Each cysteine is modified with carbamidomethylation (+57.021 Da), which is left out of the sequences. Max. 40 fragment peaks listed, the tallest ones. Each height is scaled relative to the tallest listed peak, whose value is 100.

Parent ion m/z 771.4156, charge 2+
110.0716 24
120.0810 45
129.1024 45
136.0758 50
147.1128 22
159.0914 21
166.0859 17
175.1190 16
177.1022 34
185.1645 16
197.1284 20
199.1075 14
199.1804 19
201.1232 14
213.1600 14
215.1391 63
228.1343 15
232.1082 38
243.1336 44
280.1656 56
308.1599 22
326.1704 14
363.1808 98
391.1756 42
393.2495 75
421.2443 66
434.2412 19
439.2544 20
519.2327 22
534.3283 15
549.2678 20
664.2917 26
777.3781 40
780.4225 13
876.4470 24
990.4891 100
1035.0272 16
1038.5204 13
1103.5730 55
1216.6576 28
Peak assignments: 147.1128: y1 +K | 434.2412: y3 +WT | 549.2678: y4 +D | 664.2917: y5 +D | 777.3781: y6 +I | 876.4470: y7 +V | 990.4891: y8 +N | 1103.5730: y9 +I | 1216.6576: y10 +L | 326.1704: b3 +EPV | 439.2544: b4 +L | 129.1024: y1-H2O | 308.1599: b3-H2O | 421.2443: b4-H2O | 534.3283: b5-H2O | 199.1075: a2 | 159.0914: immonium W
Hits:
1. EPVLINVIDDWTK | 99%
Error: +1.9 ppm
Explained intensity: 42%
Bonds covered: 9 of 12
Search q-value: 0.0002
Organism: Psylliodes chrysocephalus

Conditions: The material is from Psylliodes chrysocephalus. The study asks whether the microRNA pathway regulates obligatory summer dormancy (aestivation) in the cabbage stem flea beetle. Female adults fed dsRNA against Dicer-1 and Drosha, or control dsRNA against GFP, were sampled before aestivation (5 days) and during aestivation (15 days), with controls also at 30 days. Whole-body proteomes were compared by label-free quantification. Experimental condition: material: whole body, adult females (pool of 4). The digest was prepared with trypsin. MS instrument: Q Exactive | fragmentation: HCD.